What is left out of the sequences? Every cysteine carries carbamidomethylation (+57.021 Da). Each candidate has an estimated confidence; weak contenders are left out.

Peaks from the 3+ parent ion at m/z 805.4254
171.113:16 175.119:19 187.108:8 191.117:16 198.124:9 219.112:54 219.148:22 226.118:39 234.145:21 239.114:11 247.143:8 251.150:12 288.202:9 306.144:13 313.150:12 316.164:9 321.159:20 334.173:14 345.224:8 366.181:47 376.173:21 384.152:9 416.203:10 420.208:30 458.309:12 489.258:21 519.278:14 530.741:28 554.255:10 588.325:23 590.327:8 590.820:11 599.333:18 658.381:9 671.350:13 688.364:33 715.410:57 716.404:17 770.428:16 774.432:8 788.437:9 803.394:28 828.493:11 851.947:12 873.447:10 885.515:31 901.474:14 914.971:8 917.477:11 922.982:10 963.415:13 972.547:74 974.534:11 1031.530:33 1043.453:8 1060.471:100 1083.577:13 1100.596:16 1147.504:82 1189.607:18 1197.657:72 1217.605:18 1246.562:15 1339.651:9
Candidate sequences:
#1 THHLVTVEGGWPQSGIGAEIVAR | high, 99%
Mods: none | Mass error: +1.7 ppm | Matched intensity: 40% | Bond coverage: 16 of 22 | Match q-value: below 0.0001 | Species: Dreissena polymorpha | Neutral mass: 2413.254 Da | Stretches of unproven order: T1-H2, T6-V7, G17-E19, V21-A22
Peak assignments: 175.119 y1; 345.224 y3; 458.309 y4; 715.410 y7; 828.493 y8; 885.515 y9; 972.547 y10; 1100.596 y11; 1197.657 y12; 599.333 y12++; 239.114 b2; 376.173 b3; 489.258 b4; 588.325 b5; 788.437 b7; 917.477 b8; 1031.530 b10; 1217.605 b11; 1083.577 y11-NH3; 590.327 y12-H2O++; 590.820 y12-NH3++; 770.428 b7-H2O; 1189.607 a11; 313.150 int PQS

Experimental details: Organism(s): Dreissena polymorpha. Digestion protease: trypsin. Tandem mass spectra were obtained on Q Exactive.